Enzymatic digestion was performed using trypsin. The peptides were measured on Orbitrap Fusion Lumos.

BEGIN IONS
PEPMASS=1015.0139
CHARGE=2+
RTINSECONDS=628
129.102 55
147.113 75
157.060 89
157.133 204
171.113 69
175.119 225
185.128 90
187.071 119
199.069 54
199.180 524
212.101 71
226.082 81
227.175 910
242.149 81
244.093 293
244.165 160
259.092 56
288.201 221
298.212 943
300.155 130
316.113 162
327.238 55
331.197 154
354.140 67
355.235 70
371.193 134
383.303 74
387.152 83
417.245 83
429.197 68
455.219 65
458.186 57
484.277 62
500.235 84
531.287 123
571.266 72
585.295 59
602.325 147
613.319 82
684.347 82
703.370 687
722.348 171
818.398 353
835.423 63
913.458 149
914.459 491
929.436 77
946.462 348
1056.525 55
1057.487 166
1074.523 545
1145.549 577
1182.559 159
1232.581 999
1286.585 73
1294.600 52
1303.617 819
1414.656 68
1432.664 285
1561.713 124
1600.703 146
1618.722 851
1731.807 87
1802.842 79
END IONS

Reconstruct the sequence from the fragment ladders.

The precursor at m/z 1015.0139, charge 2+, has a neutral mass of 2028.013 Da.

y-ion series, C-terminus onward, starting at 19.018 (water plus a proton):
y1 175.119: +156.101 = R
y2 288.201: +113.082 = L/I
y3 417.245: +129.044 = E
y4 531.287: +114.042 = N
y5 602.325: +71.038 = A
y6 703.370: +101.045 = T
y7 818.398: +115.028 = D
y8 946.462: +128.064 = Q
y9 1074.523: +128.061 = Q
y10 1145.549: +71.026 = A
y11 1232.581: +87.032 = S
y12 1303.617: +71.036 = A
y13 1432.664: +129.047 = E
y14 1561.713: +129.049 = E
y15 1618.722: +57.009 = G
y16 1731.807: +113.085 = L/I
y17 1802.842: +71.035 = A
The last y ion falls 226.18 short of MH+, which corresponds to tentatively L/I + L/I

Start at 1.007 (a proton) and follow the b series from the N-terminus:
b2 227.175: +226.168 = tentatively L/I + L/I
b3 298.212: +71.037 = A

Together the steps give (226.168 Da)ALGEEASAQQDTANELR, with each open stretch written as its mass. Each L may be isoleucine.

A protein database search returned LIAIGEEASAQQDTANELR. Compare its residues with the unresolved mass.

- LI: calculated 226.168, observed 226.168
The whole peptide comes to 2028.012 Da, against 2028.013 measured.

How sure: 99%
Peak assignments:
m/z 175.119: y1
m/z 288.201: y2
m/z 417.245: y3
m/z 531.287: y4
m/z 602.325: y5
m/z 703.370: y6
m/z 818.398: y7
m/z 946.462: y8
m/z 1074.523: y9
m/z 1145.549: y10
m/z 1232.581: y11
m/z 1303.617: y12
m/z 1432.664: y13
m/z 1561.713: y14
m/z 1618.722: y15
m/z 1731.807: y16
m/z 1802.842: y17
m/z 227.175: b2
m/z 298.212: b3
m/z 585.295: y5-NH3
m/z 929.436: y8-NH3
m/z 1057.487: y9-NH3
m/z 1286.585: y12-NH3
m/z 1414.656: y13-H2O
m/z 1600.703: y15-H2O
m/z 199.180: a2
m/z 157.133: int IA-CO
m/z 171.113: int IG
m/z 185.128: int IA
m/z 187.071: int GE
m/z 242.149: int AIG
m/z 244.093: int QD
m/z 259.092: int EE
m/z 300.155: int IGE
m/z 316.113: int GEE
m/z 355.235: int IAIG
m/z 371.193: int AIGE
m/z 387.152: int GEEA
m/z 429.197: int IGEE